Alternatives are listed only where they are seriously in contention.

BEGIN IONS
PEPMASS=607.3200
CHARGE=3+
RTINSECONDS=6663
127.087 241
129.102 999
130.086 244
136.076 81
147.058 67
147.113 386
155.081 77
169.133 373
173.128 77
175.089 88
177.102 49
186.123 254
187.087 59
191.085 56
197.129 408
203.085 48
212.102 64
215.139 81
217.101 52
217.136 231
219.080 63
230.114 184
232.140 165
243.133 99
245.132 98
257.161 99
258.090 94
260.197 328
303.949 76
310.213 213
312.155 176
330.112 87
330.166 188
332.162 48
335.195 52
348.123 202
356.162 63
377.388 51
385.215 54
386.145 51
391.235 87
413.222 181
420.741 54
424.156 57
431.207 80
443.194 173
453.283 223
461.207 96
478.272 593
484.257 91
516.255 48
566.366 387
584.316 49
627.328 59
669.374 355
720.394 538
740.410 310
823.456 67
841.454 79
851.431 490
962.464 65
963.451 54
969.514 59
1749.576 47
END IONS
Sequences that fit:
1) AGKPVICATQMLESMIK - 99%
Modified residues: none
Monoisotopic mass: 1818.9406 Da
Cleavages seen: 12 of 16
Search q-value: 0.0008
Source protein: Pyruvate kinase PKM (PKM, P11979)
Taxon: Felis catus
Stretches of unproven order: A1-K3, P4-V5, L12-E13
Explained peaks:
ion	m/z
y1-H2O	129.102
y4	478.272
y6	720.394
y7	851.431
int. PV	197.129
b6	566.366
y1	147.113
int. PV-CO	169.133
b7	669.374
y2	260.197
b8	740.410
int. GK	186.123
y1-NH3	130.086
int. ML-CO	217.136
b5	453.283
int. PVI	310.213
int. ESM	348.123
int. LES	330.166
int. TQ	230.114
int. PVIC	413.222
int. LES-H2O	312.155
b3	257.161
int. LE	243.133
int. ML	245.132
int. MLES	461.207
int. PVICA	484.257
y3	391.235
int. ESM-H2O	330.112
int. LE-CO	215.139
b9	841.454
b9-H2O	823.456
y8-NH3	962.464
int. TQ-H2O	212.102
int. SM	219.080
b10	969.514
int. SM-CO	191.085
b7^2	335.195
int. IC	217.101
int. SMI	332.162

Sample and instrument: Derived from Felis catus. Sample conditions: material: brain tissue; health: healthy. Digestion of the proteins employed trypsin. Mass spectrometer: Q Exactive HF. Fragmentation method: HCD.